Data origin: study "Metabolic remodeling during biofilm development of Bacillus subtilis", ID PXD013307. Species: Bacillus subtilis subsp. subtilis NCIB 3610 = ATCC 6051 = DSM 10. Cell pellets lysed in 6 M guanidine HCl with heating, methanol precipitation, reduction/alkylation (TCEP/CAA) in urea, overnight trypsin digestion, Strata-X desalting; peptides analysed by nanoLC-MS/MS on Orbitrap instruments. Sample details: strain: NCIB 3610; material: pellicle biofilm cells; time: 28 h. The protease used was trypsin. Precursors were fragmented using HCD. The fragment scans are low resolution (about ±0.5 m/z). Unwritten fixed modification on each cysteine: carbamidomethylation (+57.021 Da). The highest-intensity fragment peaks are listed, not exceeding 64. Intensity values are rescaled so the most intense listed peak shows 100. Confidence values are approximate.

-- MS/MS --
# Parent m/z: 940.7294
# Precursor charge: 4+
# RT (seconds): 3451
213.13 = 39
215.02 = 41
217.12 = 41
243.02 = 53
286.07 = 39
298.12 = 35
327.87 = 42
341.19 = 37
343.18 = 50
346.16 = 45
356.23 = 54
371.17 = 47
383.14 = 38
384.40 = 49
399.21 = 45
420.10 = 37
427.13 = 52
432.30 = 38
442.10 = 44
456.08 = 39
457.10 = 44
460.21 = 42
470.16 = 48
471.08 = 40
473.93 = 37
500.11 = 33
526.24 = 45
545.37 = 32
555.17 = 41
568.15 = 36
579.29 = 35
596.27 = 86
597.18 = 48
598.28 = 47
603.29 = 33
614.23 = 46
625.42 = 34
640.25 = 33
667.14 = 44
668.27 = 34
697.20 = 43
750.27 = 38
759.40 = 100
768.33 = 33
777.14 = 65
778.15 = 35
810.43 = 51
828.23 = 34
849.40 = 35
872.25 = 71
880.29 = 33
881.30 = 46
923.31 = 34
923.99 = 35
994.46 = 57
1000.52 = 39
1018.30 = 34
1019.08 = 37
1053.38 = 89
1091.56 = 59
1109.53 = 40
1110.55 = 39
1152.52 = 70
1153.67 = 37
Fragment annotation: 460.21 = y4, 614.23 = y6, 568.15 = b5, 667.14 = b6, 881.30 = b8, 994.46 = b9, 555.17 = b10^2+
ID: HMQNGVTLIDPMNTYISPDAVIGSDTVIYPGTVIK
How sure: 90%
Modified residues: none; Intensity explained: 11%; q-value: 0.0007; Protein: Bifunctional protein GlmU (glmU, P14192); Location: 248-282; Taxon: Bacillus subtilis; Precursor neutral mass: 3758.888 Da; Stretches of unproven order: H1-G5, T7-L8, P11-Y29, P30-G31, T32-K35